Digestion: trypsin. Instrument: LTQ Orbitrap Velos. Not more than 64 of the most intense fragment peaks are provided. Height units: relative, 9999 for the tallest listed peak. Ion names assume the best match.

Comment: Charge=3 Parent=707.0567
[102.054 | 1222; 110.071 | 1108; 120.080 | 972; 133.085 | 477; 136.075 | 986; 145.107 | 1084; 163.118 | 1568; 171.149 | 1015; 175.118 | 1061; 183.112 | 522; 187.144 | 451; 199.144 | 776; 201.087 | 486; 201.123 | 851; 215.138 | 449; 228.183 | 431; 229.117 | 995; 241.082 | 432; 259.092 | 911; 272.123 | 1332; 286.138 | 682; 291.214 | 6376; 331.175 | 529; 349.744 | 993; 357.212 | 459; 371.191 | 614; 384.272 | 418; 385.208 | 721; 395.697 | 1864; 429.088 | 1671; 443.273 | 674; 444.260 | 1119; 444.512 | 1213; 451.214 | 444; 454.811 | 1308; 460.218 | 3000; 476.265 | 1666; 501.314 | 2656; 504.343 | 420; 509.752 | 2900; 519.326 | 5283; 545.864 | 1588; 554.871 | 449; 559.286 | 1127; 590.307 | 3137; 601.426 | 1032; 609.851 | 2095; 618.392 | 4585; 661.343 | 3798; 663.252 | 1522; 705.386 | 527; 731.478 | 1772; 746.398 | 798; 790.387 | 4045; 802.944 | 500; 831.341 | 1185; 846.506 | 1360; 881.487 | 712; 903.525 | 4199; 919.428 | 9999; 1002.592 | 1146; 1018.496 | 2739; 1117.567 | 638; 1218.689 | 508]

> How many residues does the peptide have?
Residues: 17.

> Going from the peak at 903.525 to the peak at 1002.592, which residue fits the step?
Gap of 99.067 observed, consistent with residue mass 99.068 for valine (V).

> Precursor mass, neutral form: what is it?
2118.148 Da, where the mass equals 3 times (m/z − 1.00728).

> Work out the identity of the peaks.
| m/z | ion |
|---|---|
| 291.21 | y(1) |
| 519.33 | y(3) |
| 618.39 | y(4) |
| 731.48 | y(5) |
| 846.51 | y(6) |
| 903.53 | y(7) |
| 1002.59 | y(8) |
| 476.27 | b(3) |
| 590.31 | b(4) |
| 661.34 | b(5) |
| 790.39 | b(6) |
| 919.43 | b(7) |
| 1018.50 | b(8) |
| 1117.57 | b(9) |
| 501.31 | y(3)-18 |
| 171.15 | internal-VV-28 |
| 183.11 | internal-SI-18 |
| 199.14 | internal-VV |
| 201.09 | internal-AE |
| 201.12 | internal-SI |
| 229.12 | internal-EV |
| 241.08 | internal-EE-18 |
| 259.09 | internal-EE |
| 272.12 | internal-VGD |
| 286.14 | internal-GDL |
| 371.19 | internal-VVGD |
| 385.21 | internal-VGDL |
| 102.05 | imm E |
| 145.11 | intact tag |

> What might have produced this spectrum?
1. [+144.1021]-MSINAEEVVVGDLVEVK[+144.1021]: near certain, 99%

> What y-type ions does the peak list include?
y1, y3, y4, y5, y6, y7 and y8.

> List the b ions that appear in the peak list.
b3, b4, b5, b6, b7, b8 and b9.